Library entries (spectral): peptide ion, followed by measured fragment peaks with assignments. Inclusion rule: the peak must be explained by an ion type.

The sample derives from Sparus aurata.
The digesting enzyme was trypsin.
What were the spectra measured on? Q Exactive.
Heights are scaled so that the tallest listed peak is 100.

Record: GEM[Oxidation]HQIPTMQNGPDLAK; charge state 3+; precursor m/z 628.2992
130.086 48 y1-NH3
147.112 100 y1
201.122 53 y2-NH3
218.149 74 y2
331.232 34 y3
599.222 43 b5
600.331 76 y6
712.301 77 b6
714.375 77 y7
825.404 59 y8-NH3
P(correct): 98%